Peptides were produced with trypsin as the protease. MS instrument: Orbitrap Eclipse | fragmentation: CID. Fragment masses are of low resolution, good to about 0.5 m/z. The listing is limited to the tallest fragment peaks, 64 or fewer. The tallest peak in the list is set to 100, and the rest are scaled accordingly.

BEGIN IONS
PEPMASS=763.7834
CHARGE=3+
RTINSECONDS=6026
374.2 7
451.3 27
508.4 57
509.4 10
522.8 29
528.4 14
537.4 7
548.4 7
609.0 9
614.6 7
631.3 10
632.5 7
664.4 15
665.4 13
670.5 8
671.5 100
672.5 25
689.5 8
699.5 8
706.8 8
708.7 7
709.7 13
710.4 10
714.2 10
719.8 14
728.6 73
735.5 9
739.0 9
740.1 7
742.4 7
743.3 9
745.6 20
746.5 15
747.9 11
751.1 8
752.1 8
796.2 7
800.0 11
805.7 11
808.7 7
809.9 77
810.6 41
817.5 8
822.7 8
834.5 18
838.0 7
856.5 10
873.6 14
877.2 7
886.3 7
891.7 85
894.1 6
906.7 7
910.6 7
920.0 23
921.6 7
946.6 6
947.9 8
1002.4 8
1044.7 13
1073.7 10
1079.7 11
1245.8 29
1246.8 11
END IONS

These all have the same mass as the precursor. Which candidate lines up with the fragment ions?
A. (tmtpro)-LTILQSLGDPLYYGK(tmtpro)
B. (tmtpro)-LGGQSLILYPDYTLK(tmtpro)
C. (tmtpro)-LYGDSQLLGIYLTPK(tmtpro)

Choice A, (tmtpro)-LTILQSLGDPLYYGK(tmtpro). Totals of matched b and y ions: 16 for A, 3 for B and 2 for C.

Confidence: very high, 99%
Ions assigned: y(1) (451.3); y(2) (508.4); y(3) (671.5); y(4) (834.5); y(6) (1044.7); y(6)^2 (522.8); y(8)^2 (609.0); y(13)^2 (886.3); b(3) (632.5); b(4) (745.6); b(5) (873.6); b(7) (1073.7); b(7)^2 (537.4); b(9) (1245.8); b(11)^2 (728.6); b(12)^2 (809.9); b(13)^2 (891.7); b(14)^2 (920.0); y(13)-H2O^2 (877.2); b(5)-NH3 (856.5); b(7)-H2O^2 (528.4); y(2) M+1 (509.4); y(3) M+1 (672.5); b(9) M+1 (1246.8)